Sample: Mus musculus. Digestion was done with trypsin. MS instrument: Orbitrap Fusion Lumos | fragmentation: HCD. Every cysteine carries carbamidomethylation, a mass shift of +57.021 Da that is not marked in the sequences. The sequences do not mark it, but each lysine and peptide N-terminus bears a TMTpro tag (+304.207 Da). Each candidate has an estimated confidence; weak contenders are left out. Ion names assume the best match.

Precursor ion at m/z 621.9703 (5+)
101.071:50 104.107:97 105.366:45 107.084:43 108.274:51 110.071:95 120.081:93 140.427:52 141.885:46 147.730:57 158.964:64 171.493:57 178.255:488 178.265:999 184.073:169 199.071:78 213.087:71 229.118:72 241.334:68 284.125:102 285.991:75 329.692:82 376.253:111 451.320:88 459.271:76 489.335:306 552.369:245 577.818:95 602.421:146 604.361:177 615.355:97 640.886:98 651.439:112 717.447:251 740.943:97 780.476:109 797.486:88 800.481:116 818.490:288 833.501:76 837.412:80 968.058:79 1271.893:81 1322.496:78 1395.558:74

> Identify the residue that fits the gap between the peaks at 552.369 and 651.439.
gap=99.070; residue=valine (V); residue mass=99.068

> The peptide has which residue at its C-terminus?
The residue is lysine (K).

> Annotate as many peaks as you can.
y1 +K 451.320, y2 +T 552.369, y3 +V 651.439, y4 +E 780.476, y5^2+ +H 459.271, y8^2+ +HLI 640.886, y10^2+ +TV 740.943, y11^2+ +L 797.486, b1 +A 376.253, b2 +L 489.335, b3 +L 602.421, b4 +D 717.447, b5 +T 818.490, b5-H2O 800.481, int PDA 284.125, immonium Q 101.071, immonium H 110.071

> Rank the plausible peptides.
ALLDTLQLGPDALTVHLIHEVTK - near certain, 99%